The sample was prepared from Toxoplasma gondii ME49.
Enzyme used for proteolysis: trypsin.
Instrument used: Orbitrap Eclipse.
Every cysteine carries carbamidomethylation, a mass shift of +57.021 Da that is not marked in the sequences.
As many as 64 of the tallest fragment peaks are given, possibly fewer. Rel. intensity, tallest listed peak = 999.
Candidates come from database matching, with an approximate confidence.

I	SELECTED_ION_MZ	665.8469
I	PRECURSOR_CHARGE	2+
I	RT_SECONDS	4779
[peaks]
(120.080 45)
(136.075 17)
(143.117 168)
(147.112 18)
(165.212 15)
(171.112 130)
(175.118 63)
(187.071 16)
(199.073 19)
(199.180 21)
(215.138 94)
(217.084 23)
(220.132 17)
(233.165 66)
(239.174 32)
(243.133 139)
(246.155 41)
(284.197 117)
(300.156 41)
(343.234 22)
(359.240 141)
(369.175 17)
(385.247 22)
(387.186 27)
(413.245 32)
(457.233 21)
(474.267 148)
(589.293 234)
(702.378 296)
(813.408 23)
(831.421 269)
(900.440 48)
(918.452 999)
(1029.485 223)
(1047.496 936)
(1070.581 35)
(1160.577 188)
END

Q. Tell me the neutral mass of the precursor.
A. Take the m/z, subtract 1.00728, multiply what remains by 2, and you get 1329.679 Da.

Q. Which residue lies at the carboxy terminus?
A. Arginine, R.

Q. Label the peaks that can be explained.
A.
ion	m/z
y1 +R	175.118
y2 +A	246.155
y3 +I	359.240
y4 +D	474.267
y5 +D	589.293
y6 +I	702.378
y7 +E	831.421
y8 +S	918.452
y9 +E	1047.496
y10 +I	1160.577
b2 +GL	171.112
b3 +I	284.197
y7-H2O	813.408
y8-H2O	900.440
y9-H2O	1029.485
a2	143.117
int(ES-H2O)	199.073
int(IE-CO)	215.138
int(ES)	217.084
int(IE)	243.133
int(DIA)	300.156

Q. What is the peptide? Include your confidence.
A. GLIESEIDDIAR (99%)

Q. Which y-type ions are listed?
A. y1, y2, y3, y4, y5, y6, y7, y8, y9 and y10.